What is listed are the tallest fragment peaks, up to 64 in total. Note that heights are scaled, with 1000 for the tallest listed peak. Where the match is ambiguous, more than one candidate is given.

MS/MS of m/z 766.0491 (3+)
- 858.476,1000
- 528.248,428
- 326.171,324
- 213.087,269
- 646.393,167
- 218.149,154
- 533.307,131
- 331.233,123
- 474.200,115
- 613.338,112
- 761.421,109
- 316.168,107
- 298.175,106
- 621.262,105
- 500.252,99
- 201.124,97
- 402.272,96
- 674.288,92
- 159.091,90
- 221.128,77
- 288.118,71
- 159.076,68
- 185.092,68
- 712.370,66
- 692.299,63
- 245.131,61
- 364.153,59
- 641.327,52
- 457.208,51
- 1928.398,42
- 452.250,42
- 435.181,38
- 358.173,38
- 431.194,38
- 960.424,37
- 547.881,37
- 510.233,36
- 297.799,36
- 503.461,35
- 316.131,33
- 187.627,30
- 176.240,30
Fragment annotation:
- 159.08: b2+
- 159.09: imm(W)
- 185.09: int PD-CO
- 201.12: y2-NH3+
- 213.09: int PD
- 218.15: y2+
- 245.13: int IM
- 288.12: b3+
- 316.13: int EW
- 316.17: int IMA
- 326.17: int PDI
- 331.23: y3+
- 358.17: int AGQT
- 402.27: y4+
- 431.19: int DIMA
- 457.21: int PDIM
- 474.20: b4+
- 528.25: int PDIMA
- 533.31: y5+
- 621.26: b5+
- 641.33: int PDIMAI
- 646.39: y6+
- 674.29: b6-H2O+
- 692.30: b6+
- 761.42: y7+
- 858.48: y8+
- 960.42: b9-H2O+
Rank 1: TGEWFAGQTFDVVPDIMAIAK (high, 99%)
Formula: C106H158N24O31S
Monoisotopic mass: 2295.1246 Da
Explained intensity: 83%
Bond coverage: 12 of 20
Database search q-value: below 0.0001
Organism: Priestia megaterium
Precursor neutral mass: 2295.125 Da

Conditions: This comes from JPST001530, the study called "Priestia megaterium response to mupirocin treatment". Sample species: Priestia megaterium NBRC 15308 = ATCC 14581. Sample conditions: strain: NBRC 15308 (ATCC 14581). For digestion, trypsin was used. For these measurements the instrument was Q Exactive.